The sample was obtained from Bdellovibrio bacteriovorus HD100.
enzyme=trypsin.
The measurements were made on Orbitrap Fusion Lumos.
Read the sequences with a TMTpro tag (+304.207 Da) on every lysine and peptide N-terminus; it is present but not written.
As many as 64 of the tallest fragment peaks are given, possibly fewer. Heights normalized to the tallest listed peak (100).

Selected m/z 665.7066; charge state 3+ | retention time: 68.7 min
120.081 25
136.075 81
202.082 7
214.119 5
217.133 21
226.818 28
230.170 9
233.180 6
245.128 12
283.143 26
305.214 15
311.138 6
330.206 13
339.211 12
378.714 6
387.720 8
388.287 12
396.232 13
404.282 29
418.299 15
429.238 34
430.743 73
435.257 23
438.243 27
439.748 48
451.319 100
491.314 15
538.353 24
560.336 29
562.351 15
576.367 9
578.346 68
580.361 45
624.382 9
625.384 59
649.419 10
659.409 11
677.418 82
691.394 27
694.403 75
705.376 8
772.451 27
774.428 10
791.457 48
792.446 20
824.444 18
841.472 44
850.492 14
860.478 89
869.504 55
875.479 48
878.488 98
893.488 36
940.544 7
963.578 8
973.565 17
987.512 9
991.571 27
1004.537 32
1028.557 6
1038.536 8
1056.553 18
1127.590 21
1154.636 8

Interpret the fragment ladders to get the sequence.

Neutral mass 1994.098 Da (precursor m/z 665.7066, 3+).

y ladder, starting at 19.018 for water plus a proton, read from the C-terminus:
y1 451.319: +432.301 = K(+304.21)
y2 580.361: +129.042 = E
y3 694.403: +114.042 = N
y4 841.472: +147.069 = F
y5 1004.537: +163.065 = Y
From: last y ion; to: whole peptide (MH+); difference: 990.57 = a gap that this step does not resolve

b ions, from the N-terminus, starting at a proton (1.007):
b1 404.282: +403.275 = V with the terminal +304.21
b2 491.314: +87.032 = S
b3 578.346: +87.032 = S
b4 677.418: +99.072 = V
b5 791.457: +114.039 = N
b6 878.488: +87.031 = S
b7 991.571: +113.083 = L/I
b8 1154.636: +163.065 = Y

The matched sequence, VSSVNSIYFNEK, has a theoretical mass of 1994.097 Da. The ladders do not distinguish L from I.

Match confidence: 0.99
Peak assignments: 451.32 = y1 | 580.36 = y2 | 694.40 = y3 | 841.47 = y4 | 1004.54 = y5 | 404.28 = b1 | 491.31 = b2 | 578.35 = b3 | 677.42 = b4 | 791.46 = b5 | 878.49 = b6 | 991.57 = b7 | 1154.64 = b8 | 562.35 = y2-H2O | 824.44 = y4-NH3 | 987.51 = y5-NH3 | 560.34 = b3-H2O | 659.41 = b4-H2O | 774.43 = b5-NH3 | 860.48 = b6-H2O | 973.57 = b7-H2O | 649.42 = a4 | 850.49 = a6 | 963.58 = a7 | 202.08 = internal-NS | 214.12 = internal-VN | 283.14 = internal-YF-CO | 311.14 = internal-YF | 120.08 = F immonium | 136.08 = Y immonium | 305.21 = cleaved tag
Probable co-eluting peptide: IGTDTTYAPFSSK [z=3] - 538.35 = y2 | 576.37 = b3 | 625.38 = y3 | 691.39 = b4 | 772.45 = y4 | 792.45 = b5 | 869.50 = y5 | 893.49 = b6 | 940.54 = y6 | 1056.55 = b7 | 1127.59 = b8